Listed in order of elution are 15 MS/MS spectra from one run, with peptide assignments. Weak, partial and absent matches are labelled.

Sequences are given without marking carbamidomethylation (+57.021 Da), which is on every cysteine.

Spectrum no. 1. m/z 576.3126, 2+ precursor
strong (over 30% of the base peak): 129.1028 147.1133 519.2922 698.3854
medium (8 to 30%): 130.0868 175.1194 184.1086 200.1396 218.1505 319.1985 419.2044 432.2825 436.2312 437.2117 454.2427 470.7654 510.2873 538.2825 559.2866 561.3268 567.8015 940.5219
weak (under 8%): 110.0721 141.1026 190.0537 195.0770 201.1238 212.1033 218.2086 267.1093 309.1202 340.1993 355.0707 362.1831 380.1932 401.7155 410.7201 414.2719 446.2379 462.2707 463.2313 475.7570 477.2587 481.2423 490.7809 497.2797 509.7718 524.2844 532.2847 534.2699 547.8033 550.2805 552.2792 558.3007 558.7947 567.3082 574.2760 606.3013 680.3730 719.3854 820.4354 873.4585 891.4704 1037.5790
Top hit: NPK[+114.0429]HELTAK
Confidence in the match: almost certain, 99%
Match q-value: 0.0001; Protein match: Endoplasmic reticulum protein SC65 (P3H4, Q92791)
Ion assignments:
ion	m/z
Imm-H	110.07
y1-H2O	129.10
y1-NH3	130.09
y1	147.11
a2	184.11
b2-NH3	195.08
y2-H2O	200.14
y2-NH3	201.12
b2	212.10
y2	218.15
internal-HE	267.11
y3	319.20
internal-PK[+114.0429]	340.20
internal-HEL-H2O	362.18
internal-HEL	380.19
y4-H2O	414.27
y4	432.28
b3-H2O	436.23
b3-NH3	437.21
b3	454.24
y7²⁺	470.77
internal-PK[+114.0429]H	477.26
internal-HELT	481.24
y8-H2O²⁺	510.29
y8²⁺	519.29
y5	561.33
prec-H2O²⁺	567.31
prec-NH3²⁺	567.80
b4-NH3	574.28
internal-PK[+114.0429]HE	606.30
y6-H2O	680.37
y6	698.39
internal-PK[+114.0429]HEL	719.39
internal-PK[+114.0429]HELT	820.44
y7	940.52
y8	1037.58

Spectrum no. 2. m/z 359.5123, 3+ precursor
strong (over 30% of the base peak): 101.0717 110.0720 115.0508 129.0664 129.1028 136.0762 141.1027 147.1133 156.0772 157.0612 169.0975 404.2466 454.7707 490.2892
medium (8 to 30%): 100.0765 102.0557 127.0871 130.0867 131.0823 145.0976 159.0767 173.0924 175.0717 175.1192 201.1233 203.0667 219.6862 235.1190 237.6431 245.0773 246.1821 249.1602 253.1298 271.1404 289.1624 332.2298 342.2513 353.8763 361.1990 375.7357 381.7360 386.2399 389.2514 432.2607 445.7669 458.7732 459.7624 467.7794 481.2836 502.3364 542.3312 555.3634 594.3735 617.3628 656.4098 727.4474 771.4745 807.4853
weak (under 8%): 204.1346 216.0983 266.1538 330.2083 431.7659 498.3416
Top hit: GASDEDLK[+114.0429]K
Confidence in the match: about even, 45%
Other possibilities: GASDEDIK[+114.0429]K (about even, 45%)
Ion assignments under the best match:
ion	m/z
a2	101.07
Imm-E	102.06
b2	129.07
y1-H2O	129.10
y1-NH3	130.09
y1	147.11
b3	216.10
y2	389.25
y3	502.34
y4	617.36

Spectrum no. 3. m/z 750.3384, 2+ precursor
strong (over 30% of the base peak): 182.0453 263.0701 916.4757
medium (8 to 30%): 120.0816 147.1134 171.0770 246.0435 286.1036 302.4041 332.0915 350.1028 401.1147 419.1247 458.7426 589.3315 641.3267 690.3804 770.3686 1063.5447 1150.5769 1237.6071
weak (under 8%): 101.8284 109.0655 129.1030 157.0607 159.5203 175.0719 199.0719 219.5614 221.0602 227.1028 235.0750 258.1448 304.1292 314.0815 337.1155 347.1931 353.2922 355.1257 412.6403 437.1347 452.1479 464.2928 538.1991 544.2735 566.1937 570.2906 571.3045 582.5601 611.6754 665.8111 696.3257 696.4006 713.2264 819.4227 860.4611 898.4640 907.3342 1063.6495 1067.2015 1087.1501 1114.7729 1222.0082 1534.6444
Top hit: DM[+15.9949]SSFPETK[+114.0429]AEK
Confidence in the match: almost certain, 99%
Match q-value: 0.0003; Protein match: 1-phosphatidylinositol 4,5-bisphosphate phosphodiesterase gamma-1 (PLCG1, P19174)
Ion assignments:
ion	m/z
Imm-F	120.08
y1-H2O	129.10
y1	147.11
internal-SS-H2O	157.06
internal-SS	175.07
b2-CH4SO	199.07
internal-PE	227.10
a2	235.08
y2-H2O	258.14
b2	263.07
b3-CH4SO	286.10
b3-H2O	332.09
y3	347.19
b3	350.10
b4-H2O	419.12
b4	437.13
y7²⁺	458.74
internal-ETK[+114.0429]A	544.27
b5-H2O	566.19
internal-PETK[+114.0429]	570.29
y4	589.33
internal-PETK[+114.0429]A	641.33
y5	690.38
internal-PETK[+114.0429]AE	770.37
y6	819.42
y7-H2O	898.46
y7	916.48
y8	1063.54
y9	1150.58
y10	1237.61

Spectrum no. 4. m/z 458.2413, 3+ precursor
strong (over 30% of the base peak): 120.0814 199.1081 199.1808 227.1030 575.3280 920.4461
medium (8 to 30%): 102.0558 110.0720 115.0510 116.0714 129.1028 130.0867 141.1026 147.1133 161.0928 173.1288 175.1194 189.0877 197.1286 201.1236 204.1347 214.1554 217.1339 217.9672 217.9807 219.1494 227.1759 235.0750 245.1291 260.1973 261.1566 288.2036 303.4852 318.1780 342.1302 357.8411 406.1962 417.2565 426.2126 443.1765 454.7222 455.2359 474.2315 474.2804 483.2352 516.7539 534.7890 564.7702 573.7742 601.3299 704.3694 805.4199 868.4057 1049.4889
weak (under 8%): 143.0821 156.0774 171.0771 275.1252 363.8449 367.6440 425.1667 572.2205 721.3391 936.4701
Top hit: LLPEDTETGK[+114.0429]R
Confidence in the match: almost certain, 99%
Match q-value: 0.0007; Protein match: E3 ubiquitin-protein ligase RNF169 (RNF169, Q8NCN4)
Ion assignments:
ion	m/z
Imm-E	102.06
y1	175.12
a2	199.18
b2	227.18
internal-PED	342.13
y2	417.26
internal-PEDT	443.18
y3	474.28
y9-H2O²⁺	564.77
internal-PEDTE	572.22
y9²⁺	573.77
y4	575.33
y5	704.37
y6	805.42
y7	920.45
y8	1049.49

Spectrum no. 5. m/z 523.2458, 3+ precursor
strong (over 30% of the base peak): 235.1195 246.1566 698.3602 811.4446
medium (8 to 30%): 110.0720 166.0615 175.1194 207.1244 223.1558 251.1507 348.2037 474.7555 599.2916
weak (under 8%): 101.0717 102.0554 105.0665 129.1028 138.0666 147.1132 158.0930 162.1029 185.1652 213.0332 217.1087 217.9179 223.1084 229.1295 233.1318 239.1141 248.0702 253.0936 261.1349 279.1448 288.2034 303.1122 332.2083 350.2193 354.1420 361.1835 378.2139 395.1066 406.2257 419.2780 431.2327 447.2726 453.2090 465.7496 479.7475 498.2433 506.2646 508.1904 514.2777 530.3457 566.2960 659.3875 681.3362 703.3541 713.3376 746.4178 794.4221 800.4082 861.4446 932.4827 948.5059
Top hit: SCM[+15.9949]LQADSEK[+114.0429]LR
Confidence in the match: highly likely, 90%
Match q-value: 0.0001
Ion assignments:
ion	m/z
Imm-Q	101.07
Imm-E	102.06
y1-NH3	158.09
y1	175.12
b2	248.07
y2	288.20
b3	395.11
b4	508.19
y3	530.35
y4	659.39
y5	746.42
y6	861.44
y7	932.48

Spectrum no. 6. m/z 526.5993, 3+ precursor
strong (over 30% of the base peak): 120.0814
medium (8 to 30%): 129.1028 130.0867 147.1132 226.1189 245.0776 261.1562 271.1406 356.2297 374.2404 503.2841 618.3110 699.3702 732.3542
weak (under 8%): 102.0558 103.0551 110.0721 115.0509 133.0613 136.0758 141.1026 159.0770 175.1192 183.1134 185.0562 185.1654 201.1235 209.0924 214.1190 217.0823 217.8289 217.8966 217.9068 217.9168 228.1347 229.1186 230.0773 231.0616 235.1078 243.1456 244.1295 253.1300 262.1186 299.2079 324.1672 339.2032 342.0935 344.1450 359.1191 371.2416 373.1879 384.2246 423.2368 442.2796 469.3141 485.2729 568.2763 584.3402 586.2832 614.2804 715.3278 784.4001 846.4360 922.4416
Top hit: LK[+114.0429]IDDFNDELNK
Confidence in the match: almost certain, 99%
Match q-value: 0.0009; Protein match: NACHT, LRR and PYD domains-containing protein 2 (NLRP2, Q9NX02)
Ion assignments:
ion	m/z
Imm-E	102.06
Imm-F	120.08
y1-H2O	129.10
y1-NH3	130.09
y1	147.11
internal-ID-CO	201.12
internal-DE-CO	217.08
internal-LN	228.13
internal-ID	229.12
internal-ND	230.08
internal-DD	231.06
y2-H2O	243.15
y2-NH3	244.13
internal-DE	245.08
y2	261.16
internal-FN	262.12
b2-NH3	339.20
internal-IDD	344.15
b2	356.23
internal-NDE	359.12
y3	374.24
b3	469.31
y4-H2O	485.27
y4	503.28
b4	584.34
internal-K[+114.0429]IDD	586.28
y5	618.31
b5	699.37
y6-NH3	715.33
y6	732.35
b6	846.44

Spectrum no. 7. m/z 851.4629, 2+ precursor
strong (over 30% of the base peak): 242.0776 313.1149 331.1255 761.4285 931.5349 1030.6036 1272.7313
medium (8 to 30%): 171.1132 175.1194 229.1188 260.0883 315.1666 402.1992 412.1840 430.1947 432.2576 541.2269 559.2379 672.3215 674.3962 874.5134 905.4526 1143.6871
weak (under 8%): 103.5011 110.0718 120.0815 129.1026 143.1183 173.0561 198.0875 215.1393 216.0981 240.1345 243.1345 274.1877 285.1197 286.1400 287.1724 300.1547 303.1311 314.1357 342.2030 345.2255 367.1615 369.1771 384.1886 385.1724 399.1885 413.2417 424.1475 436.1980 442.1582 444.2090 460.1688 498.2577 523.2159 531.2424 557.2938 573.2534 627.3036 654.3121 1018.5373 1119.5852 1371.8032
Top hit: DGSAVEIVGLSK[+114.0429]SAVR
Confidence in the match: almost certain, 99%
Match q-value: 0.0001; Protein match: Glycogen debranching enzyme (AGL, P35573)
Ion assignments:
ion	m/z
internal-AV-CO	143.12
internal-AV	171.11
b2	173.06
y1	175.12
internal-GSA-H2O	198.09
internal-EI-CO	215.14
internal-GSA	216.10
internal-VE	229.12
b3-H2O	242.08
internal-EI	243.13
b3	260.09
y2	274.19
internal-AVE	300.15
a4	303.13
b4-H2O	313.11
internal-GSAV	315.17
b4	331.13
internal-VEI	342.20
y3	345.23
a5	402.20
b5-H2O	412.18
internal-AVEI	413.24
b5	430.19
y4	432.26
a6	531.24
b6-H2O	541.23
b6	559.24
b7-H2O	654.31
b7	672.32
y5	674.40
y6	761.43
y7	874.51
y8	931.53
y9	1030.60
y10	1143.69
y11	1272.73
y12	1371.80

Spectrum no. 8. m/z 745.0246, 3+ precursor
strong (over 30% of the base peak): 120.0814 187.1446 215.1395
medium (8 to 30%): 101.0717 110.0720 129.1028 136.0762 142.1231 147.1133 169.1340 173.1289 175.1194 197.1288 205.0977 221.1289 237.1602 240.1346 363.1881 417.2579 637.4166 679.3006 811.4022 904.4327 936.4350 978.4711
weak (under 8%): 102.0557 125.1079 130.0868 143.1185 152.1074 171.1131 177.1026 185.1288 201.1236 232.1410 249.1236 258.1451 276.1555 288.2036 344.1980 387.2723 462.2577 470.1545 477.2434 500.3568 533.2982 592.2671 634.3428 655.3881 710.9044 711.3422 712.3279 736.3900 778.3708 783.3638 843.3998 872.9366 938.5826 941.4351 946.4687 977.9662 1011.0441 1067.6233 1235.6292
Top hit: LTFGESLM[+15.9949]THAM[+15.9949]TFTAVSEK
Confidence in the match: highly likely, 90%
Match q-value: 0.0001; Protein match: Bleomycin hydrolase (BLMH, Q13867)
Ion assignments:
ion	m/z
Imm-E	102.06
Imm-H	110.07
Imm-F	120.08
y1-H2O	129.10
y1-NH3	130.09
internal-AV-CO	143.12
y1	147.11
internal-AV	171.11
internal-SL-CO	173.13
internal-FG-CO	177.10
a2	187.14
b2-H2O	197.13
internal-SL	201.12
internal-FG	205.10
b2	215.14
internal-TF-CO	221.13
internal-TF	249.12
y2-H2O	258.15
y2	276.16
b3-H2O	344.20
y3	363.19
y4	462.26
y5	533.30
y6	634.34
y15-CH4SO²⁺	811.40
y15²⁺	843.40
y17-CH4SO²⁺	904.43
y17²⁺	936.44
b9-H2O	978.47

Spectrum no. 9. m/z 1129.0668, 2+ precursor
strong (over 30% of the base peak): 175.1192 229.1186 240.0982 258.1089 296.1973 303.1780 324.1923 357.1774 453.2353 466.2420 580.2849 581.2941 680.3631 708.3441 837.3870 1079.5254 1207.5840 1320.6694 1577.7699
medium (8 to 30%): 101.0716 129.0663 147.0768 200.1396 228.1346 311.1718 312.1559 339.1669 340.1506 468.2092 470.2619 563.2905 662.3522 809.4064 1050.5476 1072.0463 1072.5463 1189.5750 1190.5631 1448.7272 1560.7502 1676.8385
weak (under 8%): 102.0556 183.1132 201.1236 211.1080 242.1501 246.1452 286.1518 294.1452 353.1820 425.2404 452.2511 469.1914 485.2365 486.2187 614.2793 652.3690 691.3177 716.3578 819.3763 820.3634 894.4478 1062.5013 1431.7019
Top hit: [-17.0265]-QLVEQVEQIQK[+114.0429]EQNYQR
Confidence in the match: almost certain, 99%
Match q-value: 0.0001; Protein match: Transmembrane emp24 domain-containing protein 9 (TMED9, Q9BVK6)
Ion assignments:
ion	m/z
Imm-Q	101.07
Imm-E	102.06
y1	175.12
internal-QV-CO	200.14
internal-VE-CO	201.12
internal-VE-H2O	211.11
internal-QV	228.13
internal-VE	229.12
internal-EQ-H2O	240.10
internal-QI	242.15
internal-EQ	258.11
y2-NH3	286.15
a3	296.20
y2	303.18
b3	324.19
internal-VEQ-H2O	339.17
internal-VEQ	357.18
a4	425.24
b4	453.24
y3	466.24
internal-LVEQ	470.26
internal-QVEQ	485.24
internal-EQVE	486.22
y4	580.28
b5	581.29
a6	652.37
b6-H2O	662.35
b6	680.36
y5-NH3	691.32
y5	708.34
y10-NH3²⁺	716.36
b7	809.41
y6-H2O	819.38
y6-NH3	820.36
y6	837.39
b9	1050.55
y7-NH3	1062.50
y7	1079.53
y8-H2O	1189.58
y8-NH3	1190.56
y8	1207.58
y9	1320.67
y10-NH3	1431.70
y10	1448.73
y11-NH3	1560.75
y11	1577.77
y12	1676.84

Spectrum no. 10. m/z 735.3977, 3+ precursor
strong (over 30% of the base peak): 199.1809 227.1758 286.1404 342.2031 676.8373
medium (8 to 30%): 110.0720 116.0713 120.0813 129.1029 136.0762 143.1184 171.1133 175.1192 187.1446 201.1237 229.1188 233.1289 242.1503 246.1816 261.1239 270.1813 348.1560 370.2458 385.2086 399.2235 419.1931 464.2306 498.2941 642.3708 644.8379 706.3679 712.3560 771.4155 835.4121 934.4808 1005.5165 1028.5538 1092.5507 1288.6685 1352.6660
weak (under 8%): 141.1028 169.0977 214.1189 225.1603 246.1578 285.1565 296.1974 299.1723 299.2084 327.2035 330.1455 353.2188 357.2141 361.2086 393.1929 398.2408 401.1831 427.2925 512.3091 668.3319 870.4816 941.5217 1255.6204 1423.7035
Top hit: LIDLGVGLAPYSAVEK[+114.0429]AM[+15.9949]AR
Confidence in the match: almost certain, 99%
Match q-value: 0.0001; Protein match: Lysine-specific demethylase 5B (KDM5B, Q9UGL1)
Ion assignments:
ion	m/z
Imm-Y	136.08
internal-AP-CO	141.10
internal-LG-CO	143.12
internal-AP	169.10
internal-LG	171.11
y1	175.12
a2	199.18
internal-ID-CO	201.12
internal-GVG	214.12
b2	227.18
internal-ID	229.12
internal-PY-CO	233.13
internal-GLA	242.15
y2	246.16
internal-PY	261.12
internal-LGV	270.18
internal-DLG	286.14
internal-LGVG	327.20
internal-PYS-H2O	330.15
b3	342.20
internal-PYS	348.16
internal-DLGV	385.21
y3	393.19
internal-IDLG	399.22
internal-APYS	419.19
y4	464.23
b5	512.31
y5-CH4SO	642.37
y11-CH4SO²⁺	644.84
y11²⁺	676.84
y5	706.37
y12²⁺	712.36
y6-CH4SO	771.42
y6	835.41
y7-CH4SO	870.48
y7	934.48
y8-CH4SO	941.52
y8	1005.52
y9-CH4SO	1028.55
y9	1092.55
y10	1255.62
y11-CH4SO	1288.67
y11	1352.67
y12	1423.70

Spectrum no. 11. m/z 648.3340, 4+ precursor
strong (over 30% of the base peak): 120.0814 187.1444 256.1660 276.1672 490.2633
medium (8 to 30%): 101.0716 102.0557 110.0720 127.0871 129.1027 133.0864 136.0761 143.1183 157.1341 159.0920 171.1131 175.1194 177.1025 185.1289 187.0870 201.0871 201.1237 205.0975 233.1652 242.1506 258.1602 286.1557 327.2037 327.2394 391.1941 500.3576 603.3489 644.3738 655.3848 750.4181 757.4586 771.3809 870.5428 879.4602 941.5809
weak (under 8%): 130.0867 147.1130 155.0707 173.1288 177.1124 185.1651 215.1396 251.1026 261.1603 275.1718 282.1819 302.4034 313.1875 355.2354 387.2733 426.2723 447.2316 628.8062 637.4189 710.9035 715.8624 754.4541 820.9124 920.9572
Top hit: VWGK[+114.0429]GLSEGHTFQVAEFIVDTR
Confidence in the match: highly likely, 90%
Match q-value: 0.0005; Protein match: Filamin-C (FLNC, Q14315)
Ion assignments:
ion	m/z
Imm-Q	101.07
Imm-E	102.06
Imm-H	110.07
Imm-F	120.08
internal-GL-CO	143.12
Imm-W	159.09
internal-GL	171.11
internal-LS-CO	173.13
y1	175.12
internal-AE	201.09
internal-LS	201.12
internal-FI-CO	233.17
a2	258.16
internal-FI	261.16
y2	276.17
b2	286.16
y3	391.19
y4	490.26
y5	603.35
y6	750.42
b13²⁺	771.38
b14²⁺	820.91
y7	879.46
b16²⁺	920.96

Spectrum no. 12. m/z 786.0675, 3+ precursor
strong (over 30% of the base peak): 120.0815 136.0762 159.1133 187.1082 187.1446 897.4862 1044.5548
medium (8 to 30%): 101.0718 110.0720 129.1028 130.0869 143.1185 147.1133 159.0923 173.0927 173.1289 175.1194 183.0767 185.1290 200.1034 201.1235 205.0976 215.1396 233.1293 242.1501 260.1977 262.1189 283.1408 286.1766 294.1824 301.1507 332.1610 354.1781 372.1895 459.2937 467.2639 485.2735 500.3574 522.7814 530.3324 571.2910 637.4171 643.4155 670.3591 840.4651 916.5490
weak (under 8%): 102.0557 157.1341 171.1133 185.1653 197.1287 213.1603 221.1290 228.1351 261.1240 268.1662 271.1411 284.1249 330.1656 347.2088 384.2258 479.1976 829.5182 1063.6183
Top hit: AQTALPYAM[+15.9949]NSEFSSVLAAQLK
Confidence in the match: almost certain, 99%
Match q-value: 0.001; Protein match: Vesicle-associated membrane protein 7 (VAMP7, P51809)
Ion assignments:
ion	m/z
Imm-Q	101.07
Imm-E	102.06
Imm-F	120.08
y1-H2O	129.10
y1-NH3	130.09
Imm-Y	136.08
y1	147.11
b2-NH3	183.08
b2	200.10
y2	260.20
internal-TAL-H2O	268.17
internal-AAQ	271.14
b3-H2O	283.14
b3-NH3	284.12
internal-TAL	286.18
b3	301.15
internal-PYA	332.16
b4-H2O	354.18
b4	372.19
internal-LAAQ	384.23
y4	459.29
b5-H2O	467.26
internal-PYAM[+15.9949]	479.20
b5	485.27
y5	530.33
y6	643.42
y8	829.52
y9	916.55
y10	1063.62

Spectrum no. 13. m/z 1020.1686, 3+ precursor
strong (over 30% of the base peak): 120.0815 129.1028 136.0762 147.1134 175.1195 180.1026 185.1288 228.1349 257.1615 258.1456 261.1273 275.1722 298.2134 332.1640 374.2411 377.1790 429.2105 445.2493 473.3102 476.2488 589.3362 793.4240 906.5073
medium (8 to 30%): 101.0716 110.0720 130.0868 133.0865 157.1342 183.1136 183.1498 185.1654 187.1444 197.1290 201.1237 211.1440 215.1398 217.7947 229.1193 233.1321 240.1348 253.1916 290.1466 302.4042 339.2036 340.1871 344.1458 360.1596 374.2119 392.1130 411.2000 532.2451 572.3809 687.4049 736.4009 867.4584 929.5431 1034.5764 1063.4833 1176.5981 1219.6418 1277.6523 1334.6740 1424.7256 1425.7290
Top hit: DAK[+114.0429]PLEVYSVDFM[+15.9949]VDNAQLGFLVSDR
Confidence in the match: almost certain, 99%
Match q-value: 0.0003; Protein match: Cleavage and polyadenylation specificity factor subunit 1 (CPSF1, Q10570)
Ion assignments:
ion	m/z
Imm-Q	101.07
Imm-F	120.08
Imm-Y	136.08
y1	175.12
y2	290.15
internal-PLE	340.19
y3	377.18
b3-H2O	411.20
b3	429.21
y4	476.25
y5	589.34
y6	736.40
y7	793.42
b7	867.46
y8	906.51
y11	1219.64
y12	1334.67

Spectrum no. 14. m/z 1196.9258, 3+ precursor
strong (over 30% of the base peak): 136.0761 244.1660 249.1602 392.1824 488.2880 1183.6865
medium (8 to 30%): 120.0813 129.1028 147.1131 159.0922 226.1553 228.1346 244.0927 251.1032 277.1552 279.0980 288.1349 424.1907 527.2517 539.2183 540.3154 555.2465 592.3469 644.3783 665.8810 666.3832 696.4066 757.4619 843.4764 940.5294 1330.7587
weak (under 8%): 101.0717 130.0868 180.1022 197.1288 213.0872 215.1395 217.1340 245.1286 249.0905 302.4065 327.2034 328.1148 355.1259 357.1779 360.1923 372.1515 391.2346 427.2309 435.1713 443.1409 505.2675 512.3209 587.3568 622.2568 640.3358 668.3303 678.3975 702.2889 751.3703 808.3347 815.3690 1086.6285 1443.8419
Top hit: YIDYLM[+15.9949]TWVQDQLDDETLFPSK[+114.0429]IGVPFPK
Confidence in the match: almost certain, 99%
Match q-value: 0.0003
Ion assignments:
ion	m/z
Imm-Q	101.07
Imm-F	120.08
y1-H2O	129.10
y1-NH3	130.09
Imm-Y	136.08
y1	147.11
Imm-W	159.09
internal-VP	197.13
internal-TL	215.14
internal-FP-CO	217.13
y2-H2O	226.16
internal-VQ	228.13
internal-QD	244.09
y2	244.17
internal-FP	245.13
internal-M[+15.9949]T	249.09
a2	249.16
internal-DY-CO	251.10
b2	277.16
internal-DY	279.10
internal-TW	288.13
internal-DQL	357.18
internal-QDQ	372.15
y3	391.23
b3	392.18
internal-YLM[+15.9949]	424.19
internal-PSK[+114.0429]	427.23
internal-M[+15.9949]TW	435.17
y4	488.29
internal-IDYL	505.27
internal-K[+114.0429]IGV	512.32
a4	527.25
internal-DYLM[+15.9949]	539.22
internal-PSK[+114.0429]I	540.32
b4	555.25
y5	587.36
y10²⁺	592.35
a5	640.34
y6	644.38
y11²⁺	665.88
y11²⁺ isotope	666.38
b5	668.33
internal-PSK[+114.0429]IGV	696.41
b6-CH4SO	751.37
y7	757.46
b6	815.37
y9	1086.63
y10	1183.69
y11	1330.76
y12	1443.84

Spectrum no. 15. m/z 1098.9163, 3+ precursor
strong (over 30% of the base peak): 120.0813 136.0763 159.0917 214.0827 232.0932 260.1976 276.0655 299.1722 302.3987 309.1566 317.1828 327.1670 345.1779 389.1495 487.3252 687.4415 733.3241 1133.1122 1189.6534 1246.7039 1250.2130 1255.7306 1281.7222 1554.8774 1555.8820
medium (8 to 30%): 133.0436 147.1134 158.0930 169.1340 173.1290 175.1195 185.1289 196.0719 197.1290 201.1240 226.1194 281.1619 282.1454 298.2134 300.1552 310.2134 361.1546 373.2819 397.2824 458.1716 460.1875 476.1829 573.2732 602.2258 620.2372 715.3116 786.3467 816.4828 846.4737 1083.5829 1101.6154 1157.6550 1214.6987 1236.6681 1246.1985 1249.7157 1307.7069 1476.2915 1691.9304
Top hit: GSSLCDIAILVVDIM[+15.9949]HGLEPQTIESINLLK
Confidence in the match: almost certain, 99%
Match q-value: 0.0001; Protein match: Eukaryotic translation initiation factor 5B (EIF5B, O60841)
Ion assignments:
ion	m/z
Imm-C(cam)	133.04
y1	147.11
internal-SL-CO	173.13
internal-IA	185.13
internal-SL	201.12
b3-H2O	214.08
internal-PQ	226.12
b3	232.09
y2	260.20
internal-CD	276.07
internal-IAI	298.21
internal-DIA	300.16
a4	317.18
b4-H2O	327.17
b4	345.18
internal-SLC	361.15
y3	373.28
internal-LCD	389.15
internal-AILV	397.28
internal-CDIA	460.19
internal-SLCD	476.18
y4	487.33
b6-H2O	602.23
b6	620.24
y6	687.44
b7-H2O	715.31
b7	733.32
b8-H2O	786.35
y7	816.48
y15²⁺	846.47
y19²⁺	1083.58
y20²⁺	1133.11
y21-CH4SO²⁺	1157.66
y21²⁺	1189.65
y22²⁺	1246.20
y22²⁺ isotope	1246.70
y23-CH4SO²⁺	1249.72
y23-CH4SO²⁺ isotope	1250.21
y11	1255.73
y23²⁺	1281.72
y14	1554.88
y14 isotope	1555.88
y15	1691.93

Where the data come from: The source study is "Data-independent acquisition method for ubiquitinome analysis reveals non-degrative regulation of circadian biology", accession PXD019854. Biological source: Homo sapiens. The study develops a data-independent acquisition workflow for antibody-enriched diGly (ubiquitin remnant) peptides and applies it to TNF signaling and the circadian ubiquitinome in human cell lines. Conditions of this sample: strain: U2OS; material: cells; treatment: MG132 (proteasome inhibitor); dose: 10 µM; time: 4 h; medium: DMEM with 10% fetal bovine serum; extract: diGly (K-ε-GG) antibody enrichment; fraction: pool P2. Protein digestion was performed with trypsin. Which instrument and fragmentation? Q Exactive and HCD.